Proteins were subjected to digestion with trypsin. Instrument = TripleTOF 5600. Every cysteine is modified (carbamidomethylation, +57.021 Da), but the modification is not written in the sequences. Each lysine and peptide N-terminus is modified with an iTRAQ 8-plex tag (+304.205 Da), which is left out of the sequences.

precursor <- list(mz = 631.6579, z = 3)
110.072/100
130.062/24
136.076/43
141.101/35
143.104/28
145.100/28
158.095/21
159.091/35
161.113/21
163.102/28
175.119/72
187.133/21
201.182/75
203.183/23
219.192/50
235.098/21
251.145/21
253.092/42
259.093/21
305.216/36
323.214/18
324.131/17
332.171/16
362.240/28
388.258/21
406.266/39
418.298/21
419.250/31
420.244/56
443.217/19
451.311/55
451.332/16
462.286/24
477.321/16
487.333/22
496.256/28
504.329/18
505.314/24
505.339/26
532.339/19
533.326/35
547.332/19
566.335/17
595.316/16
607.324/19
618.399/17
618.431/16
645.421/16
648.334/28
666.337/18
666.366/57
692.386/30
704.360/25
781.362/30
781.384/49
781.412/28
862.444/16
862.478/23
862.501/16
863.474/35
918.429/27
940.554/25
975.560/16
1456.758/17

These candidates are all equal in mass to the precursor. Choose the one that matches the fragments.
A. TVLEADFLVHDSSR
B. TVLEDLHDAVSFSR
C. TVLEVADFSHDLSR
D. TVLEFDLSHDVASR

B fits best. Per candidate, the matched b and y ions number 2 for A, 9 for B, 2 for C and 2 for D.

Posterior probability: 0.99
What each peak is: 175.119 -> y1 +R, 496.256 -> y4 +SFS, 595.316 -> y5 +V, 666.366 -> y6 +A, 781.384 -> y7 +D, 918.429 -> y8 +H, 406.266 -> b1 +T, 862.478 -> b5, 975.560 -> b6 +L, 158.095 -> y1-NH3, 648.334 -> y6-H2O, 324.131 -> int HDA, 110.072 -> imm H